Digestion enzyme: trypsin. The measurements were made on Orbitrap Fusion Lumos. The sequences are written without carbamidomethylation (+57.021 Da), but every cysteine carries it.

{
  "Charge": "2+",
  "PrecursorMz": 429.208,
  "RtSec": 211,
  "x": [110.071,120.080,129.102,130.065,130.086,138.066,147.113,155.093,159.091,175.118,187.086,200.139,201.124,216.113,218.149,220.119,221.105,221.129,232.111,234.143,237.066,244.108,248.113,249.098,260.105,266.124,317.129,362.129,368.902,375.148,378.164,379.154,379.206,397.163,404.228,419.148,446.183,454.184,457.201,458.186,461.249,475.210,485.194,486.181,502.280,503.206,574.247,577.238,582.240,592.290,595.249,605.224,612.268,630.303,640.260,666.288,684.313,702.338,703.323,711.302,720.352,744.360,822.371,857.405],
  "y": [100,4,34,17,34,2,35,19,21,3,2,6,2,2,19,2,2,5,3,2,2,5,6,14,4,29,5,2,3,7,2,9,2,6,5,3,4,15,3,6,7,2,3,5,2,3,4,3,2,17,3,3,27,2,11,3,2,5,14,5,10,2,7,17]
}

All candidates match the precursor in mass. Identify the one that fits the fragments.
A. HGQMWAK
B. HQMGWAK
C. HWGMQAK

Best fit: B
Match counts for b and y ions: 7 for A, 11 for B and 5 for C.

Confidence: 99%
Peak annotations:
147.113: y(1)
218.149: y(2)
404.228: y(3)
461.249: y(4)
592.290: y(5)
720.352: y(6)
266.124: b(2)
397.163: b(3)
454.184: b(4)
640.260: b(5)
711.302: b(6)
129.102: y(1)-H2O
130.086: y(1)-NH3
200.139: y(2)-H2O
201.124: y(2)-NH3
703.323: y(6)-NH3
248.113: b(2)-H2O
249.098: b(2)-NH3
379.154: b(3)-H2O
612.268: a(5)
857.405: prec
216.113: int(GW-CO)
232.111: int(QM-CO)
244.108: int(GW)
260.105: int(QM)
317.129: int(QMG)
375.148: int(MGW)
446.183: int(MGWA)
503.206: int(QMGW)
110.071: immonium H
159.091: immonium W